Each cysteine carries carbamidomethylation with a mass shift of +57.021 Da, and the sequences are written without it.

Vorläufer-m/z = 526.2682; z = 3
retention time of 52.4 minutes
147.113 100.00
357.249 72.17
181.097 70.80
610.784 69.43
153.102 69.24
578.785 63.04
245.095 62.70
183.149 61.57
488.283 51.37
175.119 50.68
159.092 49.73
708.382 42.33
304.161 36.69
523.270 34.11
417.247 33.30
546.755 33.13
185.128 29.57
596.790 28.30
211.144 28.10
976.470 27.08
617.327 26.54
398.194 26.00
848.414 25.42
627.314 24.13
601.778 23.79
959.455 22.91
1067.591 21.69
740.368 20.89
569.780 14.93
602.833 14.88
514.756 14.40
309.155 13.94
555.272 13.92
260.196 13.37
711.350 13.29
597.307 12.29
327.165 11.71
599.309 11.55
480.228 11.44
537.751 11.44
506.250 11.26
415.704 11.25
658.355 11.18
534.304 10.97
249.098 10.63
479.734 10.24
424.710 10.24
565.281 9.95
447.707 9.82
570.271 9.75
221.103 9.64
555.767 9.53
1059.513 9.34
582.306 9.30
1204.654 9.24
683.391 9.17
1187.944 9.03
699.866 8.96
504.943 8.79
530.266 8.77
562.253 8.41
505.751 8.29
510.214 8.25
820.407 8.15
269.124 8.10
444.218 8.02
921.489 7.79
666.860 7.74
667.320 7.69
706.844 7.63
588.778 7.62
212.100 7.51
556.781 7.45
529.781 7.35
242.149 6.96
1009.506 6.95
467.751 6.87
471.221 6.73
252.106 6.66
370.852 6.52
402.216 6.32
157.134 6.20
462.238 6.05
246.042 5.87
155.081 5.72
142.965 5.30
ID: PM(ox)QHNNRPTQPLK
Assignment confidence: 90%
Lower-ranked matches: nothing close
Modifications: oxidation on M2 | Elemental formula: C66H109N23O20S | Calculated monoisotopic mass: 1575.7940 Da | Error: -7.1 ppm | Protein match: Carbonic anhydrase 1 (CA1, P00915) | Protein's organism: Homo sapiens
Peak labels:
mz,ion
147.113,y1
181.097,b2-CH4SO
245.095,b2
260.196,y2
309.155,b3-CH4SO
327.165,internal-PTQ
357.249,y3
447.707,b7++
504.943,precursor-CH4SO+++
510.214,b4
534.304,y9++
537.751,b9-H2O++
546.755,b9++
601.778,b10-H2O++
602.833,y10++
610.784,b10++
658.355,y11-NH3++
666.860,y11++
706.844,b12-H2O++
1067.591,y9
1204.654,y10

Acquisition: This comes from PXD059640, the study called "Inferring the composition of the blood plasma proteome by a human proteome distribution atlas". organism=Homo sapiens. Cells homogenized with silica beads in PBS; whole lysate separated by SDS-PAGE, lane cut into 10 slices, reduced, alkylated, in-gel trypsin digestion; label-free LC-MS/MS on Q Exactive Plus. Peptides were generated by digestion with trypsin. Fragmentation technique: HCD.